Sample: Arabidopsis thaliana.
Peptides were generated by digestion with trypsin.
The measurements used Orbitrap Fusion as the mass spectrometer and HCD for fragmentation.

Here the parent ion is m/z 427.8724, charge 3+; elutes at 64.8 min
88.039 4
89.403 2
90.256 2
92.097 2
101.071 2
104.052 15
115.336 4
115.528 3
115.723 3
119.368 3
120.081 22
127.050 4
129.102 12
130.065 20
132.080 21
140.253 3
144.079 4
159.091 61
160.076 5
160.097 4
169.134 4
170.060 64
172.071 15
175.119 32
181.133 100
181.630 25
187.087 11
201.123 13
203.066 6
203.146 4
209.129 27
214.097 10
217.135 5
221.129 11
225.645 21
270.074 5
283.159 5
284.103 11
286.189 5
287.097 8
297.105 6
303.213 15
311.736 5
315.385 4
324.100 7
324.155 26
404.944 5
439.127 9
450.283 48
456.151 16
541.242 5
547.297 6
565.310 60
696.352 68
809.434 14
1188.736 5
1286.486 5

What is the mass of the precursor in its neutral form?
Take the m/z, subtract 1.00728, multiply what remains by 3, and you get 1280.595 Da.

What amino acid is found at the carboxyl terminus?
Arginine, R.

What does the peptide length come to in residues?
The peptide is 10 residues long.

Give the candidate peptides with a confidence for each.
WNGDIMDFKR
ID confidence: high, 99%

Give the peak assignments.
175.119 y1, 303.213 y2, 450.283 y3, 225.645 y3++, 565.310 y4, 283.159 y4++, 696.352 y5, 809.434 y6, 286.189 y2-NH3, 547.297 y4-H2O, 284.103 b2-NH3, 456.151 b4-NH3, 144.079 NG-CO internal, 172.071 NG internal, 287.097 NGD internal, 88.039 imm. D, 104.052 imm. M, 120.081 imm. F, 159.091 imm. W

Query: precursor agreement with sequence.
The calculated m/z equals 427.8730; accordingly, the error equals -1.4 ppm.